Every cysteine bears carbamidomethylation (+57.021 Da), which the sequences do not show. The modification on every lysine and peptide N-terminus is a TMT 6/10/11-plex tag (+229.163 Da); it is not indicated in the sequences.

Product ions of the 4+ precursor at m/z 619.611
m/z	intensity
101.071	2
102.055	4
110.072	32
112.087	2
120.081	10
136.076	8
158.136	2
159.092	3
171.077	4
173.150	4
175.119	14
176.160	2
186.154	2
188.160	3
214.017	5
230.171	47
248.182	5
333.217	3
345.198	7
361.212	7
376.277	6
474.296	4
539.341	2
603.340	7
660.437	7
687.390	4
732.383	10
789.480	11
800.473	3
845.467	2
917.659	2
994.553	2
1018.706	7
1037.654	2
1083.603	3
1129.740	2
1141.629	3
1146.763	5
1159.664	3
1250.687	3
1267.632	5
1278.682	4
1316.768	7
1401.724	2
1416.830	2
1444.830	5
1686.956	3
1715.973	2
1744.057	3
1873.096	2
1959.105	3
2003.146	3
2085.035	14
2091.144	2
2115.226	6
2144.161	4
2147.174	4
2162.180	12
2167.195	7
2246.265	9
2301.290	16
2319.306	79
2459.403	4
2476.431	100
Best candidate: MLEELNKQIEEQKR
Confidence: 99%
PTMs: only the fixed ones
Chemical formula: C99[13C]12H190N25[15N]3O32S
Calculated monoisotopic mass: 2474.4135 Da
Share of listed intensity explained: 28%
Bonds covered: 10 of 13
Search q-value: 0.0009
From protein: Death-inducer obliterator 1 (DIDO1, Q9BTC0)
Residues: 1478-1491
Order not shown by the fragments: N6-K7, I9-E10, Q12-K13
Fragment annotation:
101.071	2	immonium Q
102.055	4	immonium E
110.072	32	?
112.087	2	immonium R-NH3
120.081	10	?
136.076	8	?
158.136	2	?
159.092	3	?
171.077	4	?
173.150	4	?
175.119	14	y1
176.160	2	?
186.154	2	?
188.160	3	?
214.017	5	?
230.171	47	cleaved tag
248.182	5	?
333.217	3	a1
345.198	7	?
361.212	7	b1
376.277	6	?
474.296	4	b2
539.341	2	?
603.340	7	b3
660.437	7	y3
687.390	4	?
732.383	10	b4
789.480	11	y4
800.473	3	?
845.467	2	b5
917.659	2	?
994.553	2	?
1018.706	7	?
1037.654	2	?
1083.603	3	?
1129.740	2	?
1141.629	3	?
1146.763	5	?
1159.664	3	y7
1250.687	3	?
1267.632	5	?
1278.682	4	?
1316.768	7	b7
1401.724	2	?
1416.830	2	a8
1444.830	5	b8
1686.956	3	b10
1715.973	2	?
1744.057	3	y10
1873.096	2	y11
1959.105	3	?
2003.146	3	?
2085.035	14	?
2091.144	2	?
2115.226	6	y13
2144.161	4	?
2147.174	4	?
2162.180	12	?
2167.195	7	?
2246.265	9	?
2301.290	16	?
2319.306	79	?
2459.403	4	?
2476.431	100	?

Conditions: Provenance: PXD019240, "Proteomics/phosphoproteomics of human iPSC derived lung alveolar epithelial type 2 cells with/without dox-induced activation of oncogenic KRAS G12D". Sample origin: Homo sapiens. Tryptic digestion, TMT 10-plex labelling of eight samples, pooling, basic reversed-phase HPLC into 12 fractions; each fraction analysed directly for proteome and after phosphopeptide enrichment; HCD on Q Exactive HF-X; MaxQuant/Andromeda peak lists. Experimental condition: strain: iPSC line with NKX2-1 GFP and SFTPC tdTomato reporters; material: iPSC-derived alveolar epithelial type 2 cells; genotype: doxycycline-inducible KRAS G12D in AAVS1; extract: whole proteome; tmt mix: doxycycline vs vehicle. For digestion, trypsin was used. Recorded on Q Exactive HF-X. These are deconvoluted peaks, so an ion of higher charge, the precursor included, can appear at its 1+ m/z.